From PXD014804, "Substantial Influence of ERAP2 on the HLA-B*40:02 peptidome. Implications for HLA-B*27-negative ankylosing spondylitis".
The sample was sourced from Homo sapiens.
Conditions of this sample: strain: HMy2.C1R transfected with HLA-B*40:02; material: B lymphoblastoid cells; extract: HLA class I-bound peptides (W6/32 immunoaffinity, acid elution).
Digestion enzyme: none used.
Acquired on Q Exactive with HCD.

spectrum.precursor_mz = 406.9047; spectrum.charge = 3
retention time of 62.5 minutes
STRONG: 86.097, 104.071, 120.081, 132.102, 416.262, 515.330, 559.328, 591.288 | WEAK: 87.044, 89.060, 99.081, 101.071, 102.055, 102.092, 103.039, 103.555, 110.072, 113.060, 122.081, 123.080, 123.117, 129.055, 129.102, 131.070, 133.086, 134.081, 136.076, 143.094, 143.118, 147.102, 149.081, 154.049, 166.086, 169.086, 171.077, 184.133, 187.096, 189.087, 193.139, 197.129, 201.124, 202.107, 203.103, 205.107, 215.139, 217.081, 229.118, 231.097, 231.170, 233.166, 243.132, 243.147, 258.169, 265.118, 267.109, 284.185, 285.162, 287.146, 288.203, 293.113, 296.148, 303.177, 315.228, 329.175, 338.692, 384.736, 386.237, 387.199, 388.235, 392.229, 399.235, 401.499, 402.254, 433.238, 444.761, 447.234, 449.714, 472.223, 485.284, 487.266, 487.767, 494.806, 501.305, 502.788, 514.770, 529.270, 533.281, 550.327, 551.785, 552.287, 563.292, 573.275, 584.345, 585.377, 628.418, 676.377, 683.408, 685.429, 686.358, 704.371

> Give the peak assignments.
y1: 132.102
y2: 288.203
y3: 416.262
y4: 515.330
y4++: 258.169
y5: 628.418
y8++: 494.806
y9++: 559.328
b2: 231.097
b3: 387.199
b5: 591.288
b5++: 296.148
b6: 704.371
y3-NH3: 399.235
y9-H2O++: 550.327
b5-H2O: 573.275
b5-H2O++: 287.146
b6-H2O: 686.358
a2: 203.103
a5: 563.292
a6: 676.377
imm L/I: 86.097
imm Q: 101.071
imm E: 102.055
imm F: 120.081

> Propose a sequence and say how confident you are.
TERFGIVQRL
Certainty: 99%

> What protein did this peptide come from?
Gasdermin-E (GSDME, O60443), residues 442 to 451.

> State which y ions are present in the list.
y1, y2, y3, y4, y5, y8 and y9.